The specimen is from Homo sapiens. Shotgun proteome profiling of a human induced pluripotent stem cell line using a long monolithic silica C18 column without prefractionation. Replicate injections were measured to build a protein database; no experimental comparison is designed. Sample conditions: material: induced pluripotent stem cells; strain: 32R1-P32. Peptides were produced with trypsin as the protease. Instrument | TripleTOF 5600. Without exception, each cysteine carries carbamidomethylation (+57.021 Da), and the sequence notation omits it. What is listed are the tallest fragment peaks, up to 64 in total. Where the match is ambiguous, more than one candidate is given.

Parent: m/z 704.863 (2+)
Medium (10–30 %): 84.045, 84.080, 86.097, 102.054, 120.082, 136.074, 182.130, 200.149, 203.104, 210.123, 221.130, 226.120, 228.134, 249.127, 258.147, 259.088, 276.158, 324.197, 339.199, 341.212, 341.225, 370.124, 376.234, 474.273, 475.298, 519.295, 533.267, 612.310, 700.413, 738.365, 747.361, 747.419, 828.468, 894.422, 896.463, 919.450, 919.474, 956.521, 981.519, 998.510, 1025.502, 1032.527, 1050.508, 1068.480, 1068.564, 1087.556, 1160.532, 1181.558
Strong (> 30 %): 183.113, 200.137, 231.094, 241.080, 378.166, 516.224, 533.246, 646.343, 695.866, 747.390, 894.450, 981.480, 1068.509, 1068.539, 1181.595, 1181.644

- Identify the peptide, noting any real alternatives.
  QVLSSFTLPTCR
Estimated confidence: 0.99

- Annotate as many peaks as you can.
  {"84.045": "Imm-Q-NH3", "86.097": "Imm-L/I", "120.082": "Imm-F", "200.137": "a2", "210.123": "b2-H2O", "228.134": "b2", "324.197": "b3-NH3", "341.212": "b3", "516.224": "y4-NH3", "533.246": "y4", "646.343": "y5", "695.866": "prec-H2O++", "747.390": "y6", "894.450": "y7", "956.521": "b9-NH3", "981.480": "y8", "1050.508": "y9-H2O", "1068.509": "y9", "1181.595": "y10"}